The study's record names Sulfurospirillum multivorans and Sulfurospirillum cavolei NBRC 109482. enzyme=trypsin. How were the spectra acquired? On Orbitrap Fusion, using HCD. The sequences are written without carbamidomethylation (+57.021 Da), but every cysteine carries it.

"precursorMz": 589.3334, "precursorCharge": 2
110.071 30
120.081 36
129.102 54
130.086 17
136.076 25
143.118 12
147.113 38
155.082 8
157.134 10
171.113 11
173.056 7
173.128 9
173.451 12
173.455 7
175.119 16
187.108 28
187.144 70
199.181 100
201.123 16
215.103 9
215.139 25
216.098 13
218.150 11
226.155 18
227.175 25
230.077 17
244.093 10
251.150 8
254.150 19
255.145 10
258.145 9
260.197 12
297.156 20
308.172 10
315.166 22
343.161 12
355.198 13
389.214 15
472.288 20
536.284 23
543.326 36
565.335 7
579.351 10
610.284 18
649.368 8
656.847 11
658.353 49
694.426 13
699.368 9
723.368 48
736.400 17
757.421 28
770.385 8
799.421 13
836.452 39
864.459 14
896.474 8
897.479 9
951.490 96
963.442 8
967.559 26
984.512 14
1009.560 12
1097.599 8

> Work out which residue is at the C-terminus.
Lysine, written K.

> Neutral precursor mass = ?
Multiplying (m/z − 1.00728) by 2 gives a neutral mass of 1176.652 Da.

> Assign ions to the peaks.
147.113 y1 +K | 389.214 y3 +NQ | 536.284 y4 +F | 649.368 y5 +I | 736.400 y6 +S | 864.459 y8 +GA | 951.490 y9 +S | 227.175 b2 +LI | 129.102 y1-18 | 130.086 y1-17 | 258.145 y2-17 | 199.181 a2 | 216.098 internal-SGA | 120.081 imm(F)

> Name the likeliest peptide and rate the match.
LISGASIFNQK 99%
Further peaks fit a co-eluting peptide: TLETPKEPIVDASLPR [z=3] - 175.119 y1 | 215.139 b2 | 472.288 y4 | 543.326 y5 | 658.353 y6 | 757.421 y7 | 799.421 b7 | 896.474 b8 | 967.559 y9 | 1009.560 b9